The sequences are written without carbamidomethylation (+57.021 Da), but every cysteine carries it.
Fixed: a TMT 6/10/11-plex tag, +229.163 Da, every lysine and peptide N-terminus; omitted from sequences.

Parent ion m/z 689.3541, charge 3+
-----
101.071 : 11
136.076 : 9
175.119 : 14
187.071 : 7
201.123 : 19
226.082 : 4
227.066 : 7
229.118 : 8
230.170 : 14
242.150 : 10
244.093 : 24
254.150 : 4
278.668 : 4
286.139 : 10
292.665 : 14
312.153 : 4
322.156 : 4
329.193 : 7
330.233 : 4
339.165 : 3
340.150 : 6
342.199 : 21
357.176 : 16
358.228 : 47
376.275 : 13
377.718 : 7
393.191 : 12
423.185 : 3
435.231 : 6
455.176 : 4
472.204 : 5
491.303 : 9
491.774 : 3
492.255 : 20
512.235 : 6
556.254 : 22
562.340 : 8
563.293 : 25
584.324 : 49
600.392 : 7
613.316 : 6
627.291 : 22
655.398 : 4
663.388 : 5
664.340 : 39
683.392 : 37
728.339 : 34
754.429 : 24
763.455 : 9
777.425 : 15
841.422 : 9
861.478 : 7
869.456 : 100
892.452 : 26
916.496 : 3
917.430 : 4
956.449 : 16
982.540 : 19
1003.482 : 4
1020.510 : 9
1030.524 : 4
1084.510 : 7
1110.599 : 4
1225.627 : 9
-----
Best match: QPEVADLQDLTAYAM(+15.99)R
Match probability: 99%
Other possibilities: none
Theoretical neutral mass: 2065.0353 Da | Share of listed intensity explained: 81% | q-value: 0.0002 | Order not shown by the fragments: P2-E3
Annotated peaks:
ion	m/z
y1+	175.119
y2+	322.156
y3+	393.191
y4+	556.254
y5+	627.291
y6+	728.339
y7+	841.422
y8+	956.449
y9+	1084.510
b1+	358.228
b3+	584.324
b4+	683.392
b5+	754.429
b6+	869.456
b7+	982.540
b8+	1110.599
b9+	1225.627
y3-CH4SO+	329.193
y4-CH4SO+	492.255
y5-CH4SO+	563.293
y6-CH4SO+	664.340
y7-CH4SO+	777.425
y8-CH4SO+	892.452
y9-CH4SO+	1020.510
a1+	330.233
a4+	655.398
internal-AD	187.071
internal-EV-CO	201.123
internal-EV	229.118
internal-LQ	242.150
internal-QD	244.093
internal-VAD	286.139
internal-DLQ	357.176
internal-DLQD	472.204
internal-PEVAD	512.235
immonium Q	101.071
immonium Y	136.076
tag ion	230.170

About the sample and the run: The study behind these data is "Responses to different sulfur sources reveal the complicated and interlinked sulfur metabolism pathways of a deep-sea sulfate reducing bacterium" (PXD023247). Origin (species): Oceanidesulfovibrio marinus. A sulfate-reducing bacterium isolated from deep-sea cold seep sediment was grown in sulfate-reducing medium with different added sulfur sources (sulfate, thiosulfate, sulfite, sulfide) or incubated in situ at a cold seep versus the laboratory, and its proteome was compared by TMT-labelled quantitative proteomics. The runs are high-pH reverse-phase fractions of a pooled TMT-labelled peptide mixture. Conditions of this sample: run type: fraction series; strain: CS1; material: cells. Enzyme used for proteolysis: trypsin. The fragmentation method was HCD, and the measurements were made on Q Exactive Plus.